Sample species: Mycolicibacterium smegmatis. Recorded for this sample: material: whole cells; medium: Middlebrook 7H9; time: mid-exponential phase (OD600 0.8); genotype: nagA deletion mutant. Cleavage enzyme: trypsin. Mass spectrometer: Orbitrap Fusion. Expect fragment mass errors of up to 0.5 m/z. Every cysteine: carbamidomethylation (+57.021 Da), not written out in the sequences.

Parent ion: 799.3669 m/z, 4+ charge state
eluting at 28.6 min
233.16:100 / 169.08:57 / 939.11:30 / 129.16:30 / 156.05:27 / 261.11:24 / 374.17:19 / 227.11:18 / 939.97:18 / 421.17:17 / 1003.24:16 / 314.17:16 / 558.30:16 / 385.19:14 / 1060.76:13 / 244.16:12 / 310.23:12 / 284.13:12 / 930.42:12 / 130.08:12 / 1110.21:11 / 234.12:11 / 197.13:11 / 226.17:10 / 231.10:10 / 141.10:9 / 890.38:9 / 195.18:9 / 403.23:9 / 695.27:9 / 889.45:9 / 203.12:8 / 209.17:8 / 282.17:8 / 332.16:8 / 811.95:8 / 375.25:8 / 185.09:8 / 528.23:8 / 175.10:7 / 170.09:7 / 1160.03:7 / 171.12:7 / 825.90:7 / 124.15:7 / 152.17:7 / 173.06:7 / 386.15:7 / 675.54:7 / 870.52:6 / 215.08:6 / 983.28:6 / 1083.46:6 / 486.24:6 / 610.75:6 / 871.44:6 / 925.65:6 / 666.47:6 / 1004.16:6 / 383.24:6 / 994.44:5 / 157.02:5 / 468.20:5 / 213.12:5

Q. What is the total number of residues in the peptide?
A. 29 residues in total.

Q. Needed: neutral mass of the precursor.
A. 3193.438 Da, i.e. (m/z − 1.00728) × 4.

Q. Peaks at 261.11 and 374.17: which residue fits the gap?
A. Delta = 113.06; match: leucine or isoleucine (L/I) (residue mass 113.08).

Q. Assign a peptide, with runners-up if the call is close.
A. M[Oxidation]ILTTETAVVDKPADEDEHGHGHHHGHAH
Confidence in the match: high

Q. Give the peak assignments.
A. [(233.16, "a2"), (939.11, "y17 2+"), (156.05, "y1"), (261.11, "b2"), (374.17, "b3"), (227.11, "y2"), (421.17, "y4"), (1003.24, "y18 2+"), (558.30, "y5 or b5-H2O"), (1060.76, "y19 2+"), (1110.21, "y20 2+"), (890.38, "y16 2+"), (403.23, "y4-H2O"), (695.27, "y6"), (889.45, "y8"), (209.17, "y2-H2O"), (1083.46, "y10"), (610.75, "y11 2+")]

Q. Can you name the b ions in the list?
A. b2 and b3.

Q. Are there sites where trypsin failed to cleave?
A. The peptide contains none.

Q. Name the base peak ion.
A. The identity of the m/z 233.16 peak is a2: the first 2 residues (MI), charge 1+, minus CO.